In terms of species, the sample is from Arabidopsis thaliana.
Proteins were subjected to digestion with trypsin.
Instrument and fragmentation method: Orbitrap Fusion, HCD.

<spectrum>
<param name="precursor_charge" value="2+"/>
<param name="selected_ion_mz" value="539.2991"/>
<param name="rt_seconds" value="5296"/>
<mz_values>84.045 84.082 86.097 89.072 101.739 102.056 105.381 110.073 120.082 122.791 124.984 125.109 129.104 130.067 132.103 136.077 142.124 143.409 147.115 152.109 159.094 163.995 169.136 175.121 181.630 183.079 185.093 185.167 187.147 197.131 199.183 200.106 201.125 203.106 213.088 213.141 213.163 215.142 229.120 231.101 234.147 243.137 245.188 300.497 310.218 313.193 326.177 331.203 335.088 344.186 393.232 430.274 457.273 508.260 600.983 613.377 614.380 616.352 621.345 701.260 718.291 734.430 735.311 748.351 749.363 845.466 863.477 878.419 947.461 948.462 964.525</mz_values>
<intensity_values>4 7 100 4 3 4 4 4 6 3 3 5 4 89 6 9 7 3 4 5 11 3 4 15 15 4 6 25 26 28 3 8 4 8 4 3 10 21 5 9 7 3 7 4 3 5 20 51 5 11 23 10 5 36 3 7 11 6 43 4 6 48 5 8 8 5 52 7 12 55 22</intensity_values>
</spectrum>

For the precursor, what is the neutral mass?
First m/z − 1.00728, then × 2: 1076.584 Da.

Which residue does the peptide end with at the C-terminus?
R (arginine).

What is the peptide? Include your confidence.
- LTELIDAFR: 99%

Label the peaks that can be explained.
y(1) +R at 175.121; y(3) +AF at 393.232; y(4) +D at 508.260; y(5) +I at 621.345; y(6) +L at 734.430; y(7) +E at 863.477; y(8) +T at 964.525; b(2) +LT at 215.142; b(3) +E at 344.186; b(4) +L at 457.273; y(7)-H2O at 845.466; b(2)-H2O at 197.131; b(3)-H2O at 326.177; a(2) at 187.147; internal-ID-CO at 201.125; internal-TE-CO at 203.106; internal-ID at 229.120; internal-TE at 231.101; internal-EL at 243.137; E-H2O immonium at 84.045; L/I immonium at 86.097; E immonium at 102.056; F immonium at 120.082

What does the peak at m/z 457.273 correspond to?
The signal at m/z 457.273 corresponds to b(4), namely the first 4 residues (LTEL), charge 1+.

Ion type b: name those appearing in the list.
b2, b3 and b4.